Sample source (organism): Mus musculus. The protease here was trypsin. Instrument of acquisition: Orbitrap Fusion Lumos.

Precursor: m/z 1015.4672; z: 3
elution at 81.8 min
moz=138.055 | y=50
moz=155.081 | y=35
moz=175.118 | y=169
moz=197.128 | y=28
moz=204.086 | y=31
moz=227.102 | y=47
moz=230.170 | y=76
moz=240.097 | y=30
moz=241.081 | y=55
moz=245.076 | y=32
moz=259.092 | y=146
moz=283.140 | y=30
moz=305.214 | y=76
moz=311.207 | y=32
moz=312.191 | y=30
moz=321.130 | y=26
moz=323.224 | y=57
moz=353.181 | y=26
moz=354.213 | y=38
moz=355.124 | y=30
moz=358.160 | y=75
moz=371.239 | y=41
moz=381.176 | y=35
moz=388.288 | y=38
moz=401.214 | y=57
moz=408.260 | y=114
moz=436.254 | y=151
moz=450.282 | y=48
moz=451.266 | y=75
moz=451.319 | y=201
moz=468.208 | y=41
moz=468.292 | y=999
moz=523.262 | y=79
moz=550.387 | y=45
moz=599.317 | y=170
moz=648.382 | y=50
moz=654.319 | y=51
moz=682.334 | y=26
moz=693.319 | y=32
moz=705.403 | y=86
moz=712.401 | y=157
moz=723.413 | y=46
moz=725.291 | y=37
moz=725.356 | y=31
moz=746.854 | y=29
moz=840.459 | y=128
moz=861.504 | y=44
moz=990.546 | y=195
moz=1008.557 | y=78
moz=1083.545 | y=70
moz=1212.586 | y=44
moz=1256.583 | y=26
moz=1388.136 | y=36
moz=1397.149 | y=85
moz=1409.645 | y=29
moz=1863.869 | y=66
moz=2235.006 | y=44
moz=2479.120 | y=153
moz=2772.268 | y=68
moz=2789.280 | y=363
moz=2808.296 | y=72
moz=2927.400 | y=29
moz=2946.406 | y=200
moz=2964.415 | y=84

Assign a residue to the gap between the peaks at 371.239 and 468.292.
The gap amounts to 97.053; the matching residue is proline (P) at residue mass 97.053.

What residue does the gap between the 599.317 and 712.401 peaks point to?
Delta = 113.084; match: leucine or isoleucine (L/I) (residue mass 113.084).

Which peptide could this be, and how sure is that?
(tmtpro)-MYLQQDELEEEEDERGPT(ph)PPVR
Estimated probability: 99%

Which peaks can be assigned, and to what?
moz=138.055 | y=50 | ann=unassigned
moz=155.081 | y=35 | ann=int(GP)
moz=175.118 | y=169 | ann=y(1)
moz=197.128 | y=28 | ann=int(PV)
moz=204.086 | y=31 | ann=unassigned
moz=227.102 | y=47 | ann=unassigned
moz=230.170 | y=76 | ann=unassigned
moz=240.097 | y=30 | ann=unassigned
moz=241.081 | y=55 | ann=int(EE-H2O)
moz=245.076 | y=32 | ann=int(DE)
moz=259.092 | y=146 | ann=int(EE)
moz=283.140 | y=30 | ann=unassigned
moz=305.214 | y=76 | ann=intact tag
moz=311.207 | y=32 | ann=unassigned
moz=312.191 | y=30 | ann=unassigned
moz=321.130 | y=26 | ann=unassigned
moz=323.224 | y=57 | ann=unassigned
moz=353.181 | y=26 | ann=unassigned
moz=354.213 | y=38 | ann=y(3)-NH3
moz=355.124 | y=30 | ann=unassigned
moz=358.160 | y=75 | ann=int(DEL)
moz=371.239 | y=41 | ann=y(3)
moz=381.176 | y=35 | ann=unassigned
moz=388.288 | y=38 | ann=unassigned
moz=401.214 | y=57 | ann=unassigned
moz=408.260 | y=114 | ann=a(1)
moz=436.254 | y=151 | ann=b(1)
moz=450.282 | y=48 | ann=y(4)-H2O
moz=451.266 | y=75 | ann=y(4)-NH3
moz=451.319 | y=201 | ann=unassigned
moz=468.208 | y=41 | ann=unassigned
moz=468.292 | y=999 | ann=y(4)
moz=523.262 | y=79 | ann=unassigned
moz=550.387 | y=45 | ann=unassigned
moz=599.317 | y=170 | ann=b(2)
moz=648.382 | y=50 | ann=y(6)-H3PO4
moz=654.319 | y=51 | ann=unassigned
moz=682.334 | y=26 | ann=y(12)-H3PO4²⁺
moz=693.319 | y=32 | ann=unassigned
moz=705.403 | y=86 | ann=y(7)-H3PO4
moz=712.401 | y=157 | ann=b(3)
moz=723.413 | y=46 | ann=unassigned
moz=725.291 | y=37 | ann=unassigned
moz=725.356 | y=31 | ann=unassigned
moz=746.854 | y=29 | ann=y(13)-H3PO4²⁺
moz=840.459 | y=128 | ann=b(4)
moz=861.504 | y=44 | ann=y(8)-H3PO4
moz=990.546 | y=195 | ann=y(9)-H3PO4
moz=1008.557 | y=78 | ann=unassigned
moz=1083.545 | y=70 | ann=b(6)
moz=1212.586 | y=44 | ann=b(7)
moz=1256.583 | y=26 | ann=unassigned
moz=1388.136 | y=36 | ann=unassigned
moz=1397.149 | y=85 | ann=unassigned
moz=1409.645 | y=29 | ann=unassigned
moz=1863.869 | y=66 | ann=y(16)-H3PO4
moz=2235.006 | y=44 | ann=y(19)-H3PO4
moz=2479.120 | y=153 | ann=b(18)-H3PO4
moz=2772.268 | y=68 | ann=unassigned
moz=2789.280 | y=363 | ann=unassigned
moz=2808.296 | y=72 | ann=unassigned
moz=2927.400 | y=29 | ann=unassigned
moz=2946.406 | y=200 | ann=unassigned
moz=2964.415 | y=84 | ann=unassigned

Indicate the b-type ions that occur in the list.
b1, b2, b3, b4, b6 and b7.

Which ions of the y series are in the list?
y1, y3 and y4.